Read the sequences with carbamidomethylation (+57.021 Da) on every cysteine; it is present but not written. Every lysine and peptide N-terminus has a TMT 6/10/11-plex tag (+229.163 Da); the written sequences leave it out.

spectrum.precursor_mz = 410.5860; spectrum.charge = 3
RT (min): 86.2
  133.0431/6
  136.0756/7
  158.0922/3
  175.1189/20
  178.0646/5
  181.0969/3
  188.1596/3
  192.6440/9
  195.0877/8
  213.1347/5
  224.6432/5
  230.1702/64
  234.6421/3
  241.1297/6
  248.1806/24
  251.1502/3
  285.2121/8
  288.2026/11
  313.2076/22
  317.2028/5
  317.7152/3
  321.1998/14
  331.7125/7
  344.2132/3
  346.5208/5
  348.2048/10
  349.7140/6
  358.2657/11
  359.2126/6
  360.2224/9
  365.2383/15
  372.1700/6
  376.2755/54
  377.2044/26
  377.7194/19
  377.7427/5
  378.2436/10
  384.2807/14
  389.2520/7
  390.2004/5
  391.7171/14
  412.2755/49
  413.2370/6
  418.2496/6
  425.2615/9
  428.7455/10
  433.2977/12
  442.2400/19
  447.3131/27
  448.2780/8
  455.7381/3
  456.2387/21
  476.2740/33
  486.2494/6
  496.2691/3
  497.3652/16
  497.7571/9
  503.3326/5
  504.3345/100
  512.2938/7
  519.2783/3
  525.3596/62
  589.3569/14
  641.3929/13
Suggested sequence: M[Oxidation]VLHGAK, 99%
Monoisotopic mass: 1228.7368 Da | Matched intensity: 53% | Cleavages seen: 6 of 6 | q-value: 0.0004 | Protein's organism: Homo sapiens
Annotation: 230.1702 [intact tag] | 321.1998 [y4²⁺] | 358.2657 [y1-H2O] | 376.2755 [y1] | 377.2044 [b1] | 377.7427 [y5²⁺] | 389.2520 [parent-CH4SO³⁺] | 412.2755 [b2-CH4SO] | 447.3131 [y2] | 448.2780 [a2] | 476.2740 [b2] | 504.3345 [y3] | 525.3596 [b3-CH4SO] | 589.3569 [b3] | 641.3929 [y4]

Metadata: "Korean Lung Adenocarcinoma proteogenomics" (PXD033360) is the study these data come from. The specimen is from Homo sapiens. For digestion, trypsin was used. Acquired on Q Exactive with HCD.